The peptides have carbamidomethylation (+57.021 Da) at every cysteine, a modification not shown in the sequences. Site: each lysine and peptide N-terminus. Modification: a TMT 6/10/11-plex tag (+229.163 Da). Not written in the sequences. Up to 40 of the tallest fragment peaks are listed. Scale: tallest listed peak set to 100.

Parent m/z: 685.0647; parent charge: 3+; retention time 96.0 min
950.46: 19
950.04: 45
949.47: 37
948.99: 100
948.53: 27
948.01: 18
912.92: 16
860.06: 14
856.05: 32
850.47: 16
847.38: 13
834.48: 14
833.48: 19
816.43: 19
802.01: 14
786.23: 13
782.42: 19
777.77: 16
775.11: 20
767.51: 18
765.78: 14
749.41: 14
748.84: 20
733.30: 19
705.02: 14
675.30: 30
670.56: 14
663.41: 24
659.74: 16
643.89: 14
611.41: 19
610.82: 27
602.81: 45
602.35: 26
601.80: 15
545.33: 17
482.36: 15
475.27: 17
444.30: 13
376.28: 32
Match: LTIFEQENFLGRK
Estimated confidence: very strong
Alternatives: none
PTMs: only the fixed ones
Formula: C89[13C]8H155N21[15N]2O25
Precursor mass error: -2.5 ppm
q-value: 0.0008
From protein: Beta-crystallin A4 (CRYBA4, P11842)
Location: 121-133
Taxon: Bos taurus
Precursor neutral mass: 2052.172 Da
Order not shown by the fragments: Q6-E7, F9-L10, G11-R12
Assigned peaks:
y1: 376.28
b2: 444.30
y6^2: 482.36
b8^2: 602.81
y8^2: 610.82
y9^2: 675.30
b10^2: 733.30
y10^2: 748.84
b5: 833.48
y12^2: 856.05

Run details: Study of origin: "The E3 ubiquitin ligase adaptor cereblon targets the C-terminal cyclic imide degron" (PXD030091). Organisms in this study: Homo sapiens and Bos taurus. The study maps C-terminal cyclic imide post-translational modifications in proteins and tests whether the E3 ligase adaptor cereblon recognises them as degrons. Proteomes of tissues (red blood cells, bovine lens) and human cell lines were profiled by TMT-labelled quantitative proteomics to see how cereblon regulates these modifications globally. Sample details: material: eye lens; extract: tryptic peptides, high-pH reversed-phase fraction; fraction: 4. The protein sample was treated with trypsin for digestion. Instrument: Orbitrap Fusion Lumos; fragmentation: CID. Fragment masses are of low resolution, good to about 0.5 m/z.